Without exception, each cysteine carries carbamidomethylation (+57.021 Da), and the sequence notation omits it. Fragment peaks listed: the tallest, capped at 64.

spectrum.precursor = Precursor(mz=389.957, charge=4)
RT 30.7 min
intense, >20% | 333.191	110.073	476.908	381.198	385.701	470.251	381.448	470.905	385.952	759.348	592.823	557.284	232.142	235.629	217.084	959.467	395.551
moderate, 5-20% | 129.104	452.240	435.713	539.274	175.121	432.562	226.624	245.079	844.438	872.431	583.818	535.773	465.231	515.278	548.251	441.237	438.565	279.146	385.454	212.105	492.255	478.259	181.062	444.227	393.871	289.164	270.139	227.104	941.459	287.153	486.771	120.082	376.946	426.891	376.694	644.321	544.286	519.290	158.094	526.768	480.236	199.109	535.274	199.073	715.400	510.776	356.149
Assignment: KDEFRPNLSHTGR
Probability correct: 0.99
Modifications: none
Theoretical neutral mass: 1555.7855 Da
Share of listed intensity explained: 67%
Bond coverage: 11 of 12
From protein: RING-type E3 ubiquitin-protein ligase PPIL2 (PPIL2, Q13356)
Residues: 351-363
Neutral mass: 1555.799 Da
Annotated peaks: y(3) at 333.191, imm. H at 110.073, y(12)+++ at 476.908, prec-NH3++++ at 385.701, y(4) at 470.251, prec-NH3++++ M+1 at 385.952, y(10)++ at 592.823, y(5) at 557.284, y(2) at 232.142, y(4)++ at 235.629, internal-DE-CO at 217.084, y(10)+++ at 395.551, y(4)-H2O at 452.240, b(7)-NH3++ at 435.713, y(5)-H2O at 539.274, y(1) at 175.121, y(4)-H2O++ at 226.624, internal-DE at 245.079, y(10)-H2O++ at 583.818, b(9)-NH3++ at 535.773, internal-FRPN at 515.278, internal-DEFR at 548.251, y(8)++ at 441.237, y(11)+++ at 438.565, y(5)++ at 279.146, prec-H2O++++ at 385.454, internal-PN at 212.105, b(8)-NH3++ at 492.255, b(7)++ at 444.227, y(5)-H2O++ at 270.139, b(2)-NH3 at 227.104, imm. F at 120.082, b(9)++ at 544.286, y(9)++ at 519.290, y(1)-NH3 at 158.094, b(9)-H2O++ at 535.274, y(9)-NH3++ at 510.776, b(3)-NH3 at 356.149

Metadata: Species: Homo sapiens. Fragmentation was carried out by HCD.